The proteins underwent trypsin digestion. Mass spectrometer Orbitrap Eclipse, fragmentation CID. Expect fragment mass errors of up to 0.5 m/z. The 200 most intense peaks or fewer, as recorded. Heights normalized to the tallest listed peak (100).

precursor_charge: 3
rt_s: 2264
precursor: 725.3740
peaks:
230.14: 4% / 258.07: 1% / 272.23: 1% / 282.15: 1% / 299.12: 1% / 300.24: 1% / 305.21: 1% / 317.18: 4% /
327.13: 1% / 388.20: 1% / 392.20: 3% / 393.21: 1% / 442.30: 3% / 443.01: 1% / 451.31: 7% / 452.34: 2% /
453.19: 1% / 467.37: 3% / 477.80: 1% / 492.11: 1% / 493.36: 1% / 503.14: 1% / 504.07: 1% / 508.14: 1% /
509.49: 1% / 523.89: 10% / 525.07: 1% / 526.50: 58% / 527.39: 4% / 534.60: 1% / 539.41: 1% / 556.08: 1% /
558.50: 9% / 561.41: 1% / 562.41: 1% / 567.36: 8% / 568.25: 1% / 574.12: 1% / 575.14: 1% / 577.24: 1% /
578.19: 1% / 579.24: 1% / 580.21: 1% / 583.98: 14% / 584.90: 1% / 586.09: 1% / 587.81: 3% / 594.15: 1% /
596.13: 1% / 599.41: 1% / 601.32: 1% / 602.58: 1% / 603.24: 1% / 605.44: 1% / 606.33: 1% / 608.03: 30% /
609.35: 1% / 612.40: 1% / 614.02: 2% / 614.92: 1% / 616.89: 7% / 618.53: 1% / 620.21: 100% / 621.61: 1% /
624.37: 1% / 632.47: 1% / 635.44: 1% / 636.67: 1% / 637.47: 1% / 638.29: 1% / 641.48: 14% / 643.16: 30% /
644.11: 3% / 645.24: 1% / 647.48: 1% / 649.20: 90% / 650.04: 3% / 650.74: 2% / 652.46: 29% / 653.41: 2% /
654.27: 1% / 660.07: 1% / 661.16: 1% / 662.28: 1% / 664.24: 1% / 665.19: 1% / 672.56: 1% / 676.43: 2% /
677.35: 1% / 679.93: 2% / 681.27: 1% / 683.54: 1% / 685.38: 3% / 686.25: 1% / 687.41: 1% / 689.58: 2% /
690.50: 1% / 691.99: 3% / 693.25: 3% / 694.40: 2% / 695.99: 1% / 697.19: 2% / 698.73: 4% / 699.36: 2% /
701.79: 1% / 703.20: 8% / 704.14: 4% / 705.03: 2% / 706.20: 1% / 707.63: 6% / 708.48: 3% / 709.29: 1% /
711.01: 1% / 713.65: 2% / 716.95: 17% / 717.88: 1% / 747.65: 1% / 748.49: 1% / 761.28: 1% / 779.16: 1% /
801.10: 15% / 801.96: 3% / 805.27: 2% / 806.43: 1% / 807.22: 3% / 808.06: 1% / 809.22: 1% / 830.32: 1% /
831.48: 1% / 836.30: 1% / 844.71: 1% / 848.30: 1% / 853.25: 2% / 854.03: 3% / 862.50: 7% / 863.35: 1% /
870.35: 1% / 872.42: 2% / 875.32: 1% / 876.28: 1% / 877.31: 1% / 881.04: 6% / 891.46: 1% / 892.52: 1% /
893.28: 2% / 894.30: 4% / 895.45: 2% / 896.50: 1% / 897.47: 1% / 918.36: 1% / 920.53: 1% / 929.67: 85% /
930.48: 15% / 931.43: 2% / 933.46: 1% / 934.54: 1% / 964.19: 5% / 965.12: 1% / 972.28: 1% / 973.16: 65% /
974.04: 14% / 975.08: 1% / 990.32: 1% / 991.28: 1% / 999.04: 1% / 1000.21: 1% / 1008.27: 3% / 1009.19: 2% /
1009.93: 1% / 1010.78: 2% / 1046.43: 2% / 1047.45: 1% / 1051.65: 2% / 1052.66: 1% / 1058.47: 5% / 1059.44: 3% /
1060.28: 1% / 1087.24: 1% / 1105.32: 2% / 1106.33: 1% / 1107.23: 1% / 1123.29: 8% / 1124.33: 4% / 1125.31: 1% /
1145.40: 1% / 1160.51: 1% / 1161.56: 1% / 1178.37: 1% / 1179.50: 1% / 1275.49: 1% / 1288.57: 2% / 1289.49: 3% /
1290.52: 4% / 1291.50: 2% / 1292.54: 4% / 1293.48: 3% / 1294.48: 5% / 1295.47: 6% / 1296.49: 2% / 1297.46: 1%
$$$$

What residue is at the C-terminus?
K, that is, lysine.

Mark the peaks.
451.31 (y1 +K[TMTpro]), 1051.65 (y4 +PAK[TMTpro]), 526.50 (y4^2+), 583.98 (y5^2+ +D), 641.48 (y6^2+ +D), 801.10 (y9^2+ +FGD), 881.04 (y10^2+ +C[Carbamidomethyl]), 929.67 (y11^2+ +P), 620.21 (y11^3+), 973.16 (y12^2+ +S), 649.20 (y12^3+), 230.14 (b2 +TQ), 317.18 (b3 +S), 893.28 (b8), 1008.27 (b9 +D), 1123.29 (b10 +D), 862.50 (b13^2+ +PAK[TMTpro]), 643.16 (y12-H2O^3+), 703.20 (b6-H2O), 452.34 (y1 13C), 704.14 (b6-H2O 13C), 1052.66 (y4 13C), 1124.33 (b10 13C)

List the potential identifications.
TQSPC[Carbamidomethyl]FGDDDPAK[TMTpro]K[TMTpro] [0.99]

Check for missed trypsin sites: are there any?
n = 1; after K13.